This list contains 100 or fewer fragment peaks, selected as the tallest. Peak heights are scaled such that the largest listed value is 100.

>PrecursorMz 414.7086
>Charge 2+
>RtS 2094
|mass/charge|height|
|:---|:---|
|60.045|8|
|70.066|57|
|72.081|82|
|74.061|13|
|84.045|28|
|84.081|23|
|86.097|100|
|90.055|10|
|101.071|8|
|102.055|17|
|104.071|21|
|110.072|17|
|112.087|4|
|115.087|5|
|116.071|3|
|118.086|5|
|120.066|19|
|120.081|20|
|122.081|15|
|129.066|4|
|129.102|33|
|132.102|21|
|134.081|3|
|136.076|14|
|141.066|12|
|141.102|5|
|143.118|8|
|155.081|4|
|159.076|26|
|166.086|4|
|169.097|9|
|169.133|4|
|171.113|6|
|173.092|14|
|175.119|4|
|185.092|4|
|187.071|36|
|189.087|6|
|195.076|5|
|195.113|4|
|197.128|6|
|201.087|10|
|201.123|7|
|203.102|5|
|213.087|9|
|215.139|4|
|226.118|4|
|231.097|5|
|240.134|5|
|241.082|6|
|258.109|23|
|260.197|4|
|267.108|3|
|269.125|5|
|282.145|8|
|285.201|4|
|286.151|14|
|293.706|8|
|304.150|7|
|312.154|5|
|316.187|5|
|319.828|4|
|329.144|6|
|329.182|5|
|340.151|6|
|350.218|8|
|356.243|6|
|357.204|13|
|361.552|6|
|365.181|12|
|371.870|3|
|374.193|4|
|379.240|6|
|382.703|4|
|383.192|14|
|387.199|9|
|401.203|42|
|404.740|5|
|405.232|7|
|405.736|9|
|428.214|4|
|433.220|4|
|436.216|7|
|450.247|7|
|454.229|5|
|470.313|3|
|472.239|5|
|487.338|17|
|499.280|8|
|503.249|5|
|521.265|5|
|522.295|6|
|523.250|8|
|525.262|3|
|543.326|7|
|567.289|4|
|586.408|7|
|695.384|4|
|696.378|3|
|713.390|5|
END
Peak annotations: immonium S at 60.05; immonium P at 70.07; immonium V at 72.08; immonium T at 74.06; immonium E-H2O at 84.05; y1-H2O at 102.06; y1 at 120.07; a2 at 159.08; b2 at 187.07; y2-H2O at 189.09; b3 at 258.11; internal-PPS at 282.15; y3 at 304.15; y4-H2O at 383.19; y4 at 401.20; b5 at 428.21; y5-H2O at 454.23; y5 at 472.24; b6 at 525.26
Top candidate: GEAVAPPST
Assignment confidence: 0.99
Also possible: none close
Modified residues: none | Molecular formula: C35H57N9O14 | Mass error: +0.2 ppm | Explained intensity: 36% | Bond coverage: 6 of 8 | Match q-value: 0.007 | Observed mass: 827.403 Da | Order taken from the database: G1-E2, P7-S8

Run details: The material is from Homo sapiens. Conditions of this sample: strain: HMy2.C1R transfected with HLA-B*40:02; material: B lymphoblastoid cells; extract: HLA class I-bound peptides (W6/32 immunoaffinity, acid elution). No protease was used to prepare these peptides. Data were collected with HCD fragmentation on Q Exactive.